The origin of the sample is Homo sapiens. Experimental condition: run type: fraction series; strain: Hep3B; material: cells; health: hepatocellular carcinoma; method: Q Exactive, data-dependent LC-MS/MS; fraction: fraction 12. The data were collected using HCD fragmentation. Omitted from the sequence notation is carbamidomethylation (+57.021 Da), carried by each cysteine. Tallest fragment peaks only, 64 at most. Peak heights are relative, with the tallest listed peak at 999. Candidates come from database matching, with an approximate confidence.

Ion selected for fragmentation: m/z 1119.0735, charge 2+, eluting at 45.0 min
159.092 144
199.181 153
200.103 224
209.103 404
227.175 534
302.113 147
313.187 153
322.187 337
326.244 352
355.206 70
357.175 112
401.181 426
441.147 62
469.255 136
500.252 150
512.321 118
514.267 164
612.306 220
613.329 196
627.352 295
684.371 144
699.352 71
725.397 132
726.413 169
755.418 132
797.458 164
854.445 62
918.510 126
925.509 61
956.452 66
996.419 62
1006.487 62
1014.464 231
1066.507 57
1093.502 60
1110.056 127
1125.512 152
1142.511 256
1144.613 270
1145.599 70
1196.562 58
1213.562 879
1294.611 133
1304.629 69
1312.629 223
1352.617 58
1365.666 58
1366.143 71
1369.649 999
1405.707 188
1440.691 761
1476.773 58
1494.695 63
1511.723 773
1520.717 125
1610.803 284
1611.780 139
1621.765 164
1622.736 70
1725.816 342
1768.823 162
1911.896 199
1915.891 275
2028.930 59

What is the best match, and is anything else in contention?
IIVWDVAAGVAQCEIQEHAK
Est. probability: 99%

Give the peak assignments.
1369.649: y12, 1213.562: y10, 1511.723: y14, 1440.691: y13, 227.175: b2, 401.181: internal-VWD, 209.103: internal-HA, 326.244: b3, 1725.816: y16, 627.352: b5, 1610.803: y15, 1142.511: y9, 1014.464: y8, 200.103: internal-AQ, 1312.629: y11, 612.306: y5, 1911.896: y17, 726.413: b6, 514.267: internal-IVWD, 797.458: b7, 199.181: a2, 1125.512: y9-NH3, 500.252: internal-VWDV, 302.113: internal-WD, 159.092: Imm-W, 1294.611: y11-H2O, 725.397: y6, 1110.056: precursor-H2O++, 512.321: b4, 357.175: internal-DVAA, 355.206: y3, 956.452: y17++, 1494.695: y14-NH3, 854.445: y7, 925.509: b9, 1352.617: y12-NH3